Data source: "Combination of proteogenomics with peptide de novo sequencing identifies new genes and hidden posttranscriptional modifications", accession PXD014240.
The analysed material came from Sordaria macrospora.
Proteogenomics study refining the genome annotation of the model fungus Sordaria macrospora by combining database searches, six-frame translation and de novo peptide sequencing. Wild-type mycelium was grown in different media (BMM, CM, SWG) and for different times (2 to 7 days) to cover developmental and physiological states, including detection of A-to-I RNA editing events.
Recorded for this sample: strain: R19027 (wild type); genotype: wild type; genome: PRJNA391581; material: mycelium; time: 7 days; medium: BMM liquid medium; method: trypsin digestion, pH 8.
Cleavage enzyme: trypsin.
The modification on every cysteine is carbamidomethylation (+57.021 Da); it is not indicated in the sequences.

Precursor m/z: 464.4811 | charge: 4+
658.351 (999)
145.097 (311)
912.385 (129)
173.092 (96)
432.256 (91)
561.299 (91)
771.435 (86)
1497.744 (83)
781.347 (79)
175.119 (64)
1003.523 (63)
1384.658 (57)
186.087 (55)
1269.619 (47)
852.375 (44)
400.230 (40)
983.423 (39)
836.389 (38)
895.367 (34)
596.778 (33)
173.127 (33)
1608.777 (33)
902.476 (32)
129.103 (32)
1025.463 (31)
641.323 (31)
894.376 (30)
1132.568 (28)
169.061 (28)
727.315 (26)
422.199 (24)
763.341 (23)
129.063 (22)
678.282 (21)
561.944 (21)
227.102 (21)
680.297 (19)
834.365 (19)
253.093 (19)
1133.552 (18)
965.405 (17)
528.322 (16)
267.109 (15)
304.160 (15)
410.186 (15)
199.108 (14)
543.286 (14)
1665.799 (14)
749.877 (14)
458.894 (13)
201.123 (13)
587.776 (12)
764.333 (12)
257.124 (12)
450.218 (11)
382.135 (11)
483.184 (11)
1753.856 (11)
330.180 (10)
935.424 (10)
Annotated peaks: 145.097 [a(2)]; 173.092 [b(2)]; 175.119 [y(1)]; 186.087 [int GQ]; 199.108 [int PE-CO]; 227.102 [int PE]; 253.093 [int DH]; 257.124 [int AGQ]; 267.109 [int HE]; 304.160 [y(2)]; 382.135 [int DHE]; 432.256 [y(3)]; 483.184 [int DHET]; 543.286 [y(4)-H2O]; 561.299 [y(4)]; 641.323 [y(5)-NH3]; 658.351 [y(5)]; 771.435 [y(6)]; 834.365 [b(8)-H2O]; 852.375 [b(8)]; 902.476 [y(7)]; 935.424 [b(9)-H2O]; 1003.523 [y(8)]; 1132.568 [y(9)]; 1269.619 [y(10)]; 1384.658 [y(11)]; 1497.744 [y(12)]; 1608.777 [y(13)-NH3]; 1665.799 [y(14)-NH3]; 1753.856 [y(15)]
ID: TAGQIDHETMLPEKER
Probability: 0.99
Molecular formula: C77H127N23O28S; Mass error: +0.6 ppm; Intensity explained: 74%; From protein: ATP-dependent 6-phosphofructokinase (SMACR_01314, A0A8S8ZWE2); Residues: 439-454; Taxon: Sordaria macrospora; Peptide ends: one end was not made by the enzyme